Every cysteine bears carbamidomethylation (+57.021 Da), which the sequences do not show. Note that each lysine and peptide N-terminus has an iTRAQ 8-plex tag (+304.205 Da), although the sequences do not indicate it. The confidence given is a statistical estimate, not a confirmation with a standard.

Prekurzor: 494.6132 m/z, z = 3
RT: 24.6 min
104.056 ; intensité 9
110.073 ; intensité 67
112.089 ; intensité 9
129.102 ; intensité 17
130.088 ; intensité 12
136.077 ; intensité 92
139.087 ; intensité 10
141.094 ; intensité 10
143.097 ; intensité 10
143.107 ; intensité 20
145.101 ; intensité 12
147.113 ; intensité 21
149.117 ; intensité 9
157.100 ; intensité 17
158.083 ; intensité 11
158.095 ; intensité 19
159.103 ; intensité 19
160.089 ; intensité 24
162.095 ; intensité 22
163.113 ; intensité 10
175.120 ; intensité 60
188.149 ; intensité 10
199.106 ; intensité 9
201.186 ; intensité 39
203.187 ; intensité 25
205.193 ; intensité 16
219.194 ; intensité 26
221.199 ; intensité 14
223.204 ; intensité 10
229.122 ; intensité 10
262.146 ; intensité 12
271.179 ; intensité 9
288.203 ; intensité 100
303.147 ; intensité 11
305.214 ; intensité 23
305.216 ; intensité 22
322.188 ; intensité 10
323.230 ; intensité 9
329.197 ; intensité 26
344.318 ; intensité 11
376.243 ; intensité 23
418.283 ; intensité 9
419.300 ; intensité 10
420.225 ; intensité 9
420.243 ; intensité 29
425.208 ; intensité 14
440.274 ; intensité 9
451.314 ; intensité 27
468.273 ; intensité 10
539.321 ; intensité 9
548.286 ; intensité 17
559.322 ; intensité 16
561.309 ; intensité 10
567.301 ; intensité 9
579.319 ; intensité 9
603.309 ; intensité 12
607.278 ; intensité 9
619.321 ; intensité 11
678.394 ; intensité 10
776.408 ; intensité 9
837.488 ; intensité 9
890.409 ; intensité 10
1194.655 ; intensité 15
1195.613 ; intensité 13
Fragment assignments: y2 at 288.203 | imm Y at 136.077 | y1 at 175.120 | b1 at 376.243 | whole tag at 305.214 | y1-NH3 at 158.095 | internal YRLD at 548.286 | y5 at 559.322 | b8 at 1194.655 | b3-NH3 at 678.394 | b2 at 539.321 | y2-NH3 at 271.179
Peptide matches:
* AYRLDGVDLR: firm, 98%
Precursor error: -8.6 ppm | Explained intensity: 33% | Bond coverage: 5 of 9 | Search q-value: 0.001

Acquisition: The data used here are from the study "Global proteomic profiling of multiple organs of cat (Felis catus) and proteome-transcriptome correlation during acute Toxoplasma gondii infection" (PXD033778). The sample material stems from Felis catus. Sample details: time: 7 days post-infection. The peptides result from digestion with trypsin. Spectrometer: TripleTOF 5600.